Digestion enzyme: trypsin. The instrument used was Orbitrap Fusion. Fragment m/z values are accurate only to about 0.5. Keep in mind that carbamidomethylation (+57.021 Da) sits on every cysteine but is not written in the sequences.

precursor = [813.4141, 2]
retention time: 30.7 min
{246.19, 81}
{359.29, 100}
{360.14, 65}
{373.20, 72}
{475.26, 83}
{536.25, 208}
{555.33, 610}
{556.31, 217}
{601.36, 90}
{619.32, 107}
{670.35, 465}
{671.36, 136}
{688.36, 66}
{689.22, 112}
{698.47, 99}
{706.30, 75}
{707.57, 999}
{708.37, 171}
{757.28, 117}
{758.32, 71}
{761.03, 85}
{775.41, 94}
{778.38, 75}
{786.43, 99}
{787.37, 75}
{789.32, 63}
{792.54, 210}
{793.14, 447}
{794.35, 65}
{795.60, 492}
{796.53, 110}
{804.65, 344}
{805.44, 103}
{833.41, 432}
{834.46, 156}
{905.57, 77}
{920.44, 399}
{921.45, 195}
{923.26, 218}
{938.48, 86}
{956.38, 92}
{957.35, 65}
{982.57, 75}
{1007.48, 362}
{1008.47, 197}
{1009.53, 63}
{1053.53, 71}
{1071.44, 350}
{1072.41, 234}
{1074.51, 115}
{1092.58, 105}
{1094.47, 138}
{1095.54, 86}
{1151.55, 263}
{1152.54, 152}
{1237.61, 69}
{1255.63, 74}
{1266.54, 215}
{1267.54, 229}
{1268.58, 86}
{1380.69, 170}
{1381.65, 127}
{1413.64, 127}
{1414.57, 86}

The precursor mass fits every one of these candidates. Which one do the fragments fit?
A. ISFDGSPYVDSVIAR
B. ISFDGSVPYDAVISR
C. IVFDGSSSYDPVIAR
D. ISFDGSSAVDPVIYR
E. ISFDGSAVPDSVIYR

The answer is C.

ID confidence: confident
Fragment ions:
246.19: y2
359.29: y3
360.14: b3
475.26: b4
555.33: y5
556.31: y5 isotope
601.36: b6-H2O
619.32: b6
670.35: y6
671.36: y6 isotope
688.36: b7-H2O
698.47: y13-H2O++
706.30: b7
707.57: y13++
775.41: b8-H2O
793.14: b8
804.65: p-H2O++
833.41: y7
834.46: y7 isotope
920.44: y8
921.45: y8 isotope
938.48: b9-H2O
956.38: b9
957.35: b9 isotope
1007.48: y9
1008.47: y9 isotope
1053.53: b10-H2O
1071.44: b10
1072.41: b10 isotope
1094.47: y10
1095.54: y10 isotope
1151.55: y11
1152.54: y11 isotope
1266.54: y12
1267.54: b12
1268.58: b12 isotope
1380.69: b13
1381.65: b13 isotope
1413.64: y13
1414.57: y13 isotope